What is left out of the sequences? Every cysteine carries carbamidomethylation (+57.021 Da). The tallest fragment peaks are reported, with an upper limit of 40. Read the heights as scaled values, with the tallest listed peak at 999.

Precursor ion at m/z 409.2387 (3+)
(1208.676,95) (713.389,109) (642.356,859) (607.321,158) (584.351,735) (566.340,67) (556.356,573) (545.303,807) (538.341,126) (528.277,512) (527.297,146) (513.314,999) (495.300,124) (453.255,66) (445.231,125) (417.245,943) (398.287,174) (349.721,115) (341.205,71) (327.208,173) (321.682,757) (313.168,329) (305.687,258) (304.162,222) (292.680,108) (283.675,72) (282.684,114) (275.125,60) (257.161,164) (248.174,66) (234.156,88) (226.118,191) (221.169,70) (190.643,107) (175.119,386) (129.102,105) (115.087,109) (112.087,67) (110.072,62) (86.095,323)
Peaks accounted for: y1 +R 175.119 | y2 +E 304.162 | y3 +I 417.245 | y4 +Q 545.303 | y5 +P 642.356 | y5^2 321.682 | y6 +A 713.389 | b3 +RKL 398.287 | b4 +D 513.314 | b4^2 257.161 | b5 +A 584.351 | b5^2 292.680 | b6^2 +P 341.205 | y4-H2O 527.297 | y4-NH3 528.277 | y5-NH3^2 313.168 | b3-H2O^2 190.643 | b4-H2O 495.300 | b5-H2O 566.340 | b5-H2O^2 283.675 | a5 556.356 | PQ internal 226.118 | imm L/I 86.095 | imm R-NH3 112.087
Candidates:
1. RKLDAPQIER	0.99
Mods: none | Chemical formula: C52H92N18O16 | Calculated monoisotopic mass: 1224.6939 Da | Error: +0.3 ppm | Share of listed intensity explained: 83% | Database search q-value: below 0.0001 | Source protein: PAS domain-containing protein (SMACR_00965, A0A8S8ZUL1) | Protein positions: 112-121 | Protein's organism: Sordaria macrospora | Measured neutral mass: 1224.694 Da | Stretches of unproven order: R1-L3

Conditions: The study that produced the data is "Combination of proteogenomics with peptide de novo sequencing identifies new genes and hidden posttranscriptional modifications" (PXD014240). Species of origin: Sordaria macrospora. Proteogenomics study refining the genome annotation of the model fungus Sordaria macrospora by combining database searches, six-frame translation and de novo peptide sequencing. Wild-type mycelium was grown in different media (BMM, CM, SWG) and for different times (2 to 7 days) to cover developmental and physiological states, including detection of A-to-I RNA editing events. The sample: strain: R19027 (wild type); genotype: wild type; genome: PRJNA391581; material: mycelium; time: 7 days; medium: BMM liquid medium; method: trypsin digestion, pH 8. Enzymatic digestion was performed using trypsin.